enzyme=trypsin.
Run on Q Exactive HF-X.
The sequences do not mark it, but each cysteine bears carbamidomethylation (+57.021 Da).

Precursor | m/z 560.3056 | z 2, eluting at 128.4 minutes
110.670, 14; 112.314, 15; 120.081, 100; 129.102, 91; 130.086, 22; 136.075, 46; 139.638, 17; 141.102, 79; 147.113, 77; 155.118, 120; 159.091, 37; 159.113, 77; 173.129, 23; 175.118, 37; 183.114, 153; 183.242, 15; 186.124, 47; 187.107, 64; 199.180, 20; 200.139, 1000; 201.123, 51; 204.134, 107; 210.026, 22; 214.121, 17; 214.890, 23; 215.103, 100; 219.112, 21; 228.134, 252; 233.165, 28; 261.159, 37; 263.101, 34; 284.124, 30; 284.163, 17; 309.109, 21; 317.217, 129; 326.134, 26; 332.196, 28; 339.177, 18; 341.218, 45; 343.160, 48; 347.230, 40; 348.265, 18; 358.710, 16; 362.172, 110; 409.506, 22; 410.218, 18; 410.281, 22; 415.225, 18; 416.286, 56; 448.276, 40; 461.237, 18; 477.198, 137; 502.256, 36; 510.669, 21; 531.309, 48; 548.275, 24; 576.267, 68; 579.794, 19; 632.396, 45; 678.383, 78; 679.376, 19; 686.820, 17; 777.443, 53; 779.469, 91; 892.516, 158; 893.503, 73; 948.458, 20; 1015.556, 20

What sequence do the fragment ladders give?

The precursor m/z of 560.3056 at charge 2+ translates to a neutral mass of 1118.597 Da.

Here is the y series, read from the C-terminus and starting from water plus a proton (19.018):
y1 147.113: +128.095 = K
y2 204.134: +57.021 = G
y3 317.217: +113.083 = L/I
y4 416.286: +99.069 = V
y5 531.309: +115.023 = D
y6 678.383: +147.074 = F
y7 777.443: +99.060 = V
The last y ion falls 342.16 short of MH+, which corresponds to possibly R + W (order not shown)

The b series goes from the N-terminus, and its starting value is a proton (1.007):
b2 228.134: +227.127 = possibly A + R, or L/I + N, or Q + V (order not shown)
b3 343.160: +115.026 = D

From these steps alone: [227.127 Da]DVFDVLGK. Leu and Ile weigh the same, so both are written L.

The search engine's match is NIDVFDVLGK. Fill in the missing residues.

NI weighs 227.127, for the gap of 227.127.
Total: 1118.597 Da calculated, 1118.597 Da from the precursor.

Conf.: 0.99
Peak identities:
immonium F	120.08
y1-H2O	129.10
y1-NH3	130.09
y1	147.11
y2-H2O	186.12
y2-NH3	187.11
a2	200.14
y2	204.13
int(DV)	215.10
b2	228.13
int(FD)	263.10
y3	317.22
b3-NH3	326.13
b3	343.16
int(DVF)	362.17
y4	416.29
int(VFDV)	461.24
int(DVFD)	477.20
y5	531.31
y6	678.38
y7	777.44